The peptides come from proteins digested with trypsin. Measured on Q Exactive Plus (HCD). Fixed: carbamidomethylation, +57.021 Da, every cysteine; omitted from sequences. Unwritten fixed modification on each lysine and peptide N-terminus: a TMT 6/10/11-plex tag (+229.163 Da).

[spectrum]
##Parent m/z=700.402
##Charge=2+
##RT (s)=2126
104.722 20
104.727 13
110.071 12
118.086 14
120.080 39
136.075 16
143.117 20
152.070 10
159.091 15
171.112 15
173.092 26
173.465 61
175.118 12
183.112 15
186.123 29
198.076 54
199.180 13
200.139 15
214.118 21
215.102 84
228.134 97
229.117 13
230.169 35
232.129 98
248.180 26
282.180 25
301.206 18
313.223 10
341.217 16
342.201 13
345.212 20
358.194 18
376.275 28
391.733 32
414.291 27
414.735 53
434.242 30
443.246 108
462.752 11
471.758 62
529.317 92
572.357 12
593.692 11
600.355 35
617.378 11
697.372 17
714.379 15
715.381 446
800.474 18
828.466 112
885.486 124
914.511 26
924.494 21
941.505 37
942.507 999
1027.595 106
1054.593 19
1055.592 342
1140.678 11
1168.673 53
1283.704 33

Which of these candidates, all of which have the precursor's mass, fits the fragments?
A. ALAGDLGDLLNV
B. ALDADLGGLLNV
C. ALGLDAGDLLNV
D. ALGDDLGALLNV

ALDADLGGLLNV (B). Count the b and y ions that match: 8 for A, 13 for B, 8 for C and 8 for D.

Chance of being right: 0.99
Fragment assignments: 118.09 is y1, 143.12 is int(LG-CO), 171.11 is int(LG), 200.14 is int(LN-CO), 214.12 is y2-H2O, 215.10 is y2-NH3, 228.13 is int(LN), 229.12 is int(LD), 230.17 is cleaved tag, 232.13 is y2, 301.21 is b1, 341.22 is int(LLN), 345.21 is y3, 414.29 is b2, 529.32 is b3, 572.36 is a4, 600.36 is b4, 697.37 is b5-H2O, 715.38 is b5, 800.47 is a6, 828.47 is b6, 885.49 is b7, 914.51 is a8, 924.49 is b8-H2O, 942.51 is b8, 1027.60 is a9, 1055.59 is b9, 1140.68 is a10, 1168.67 is b10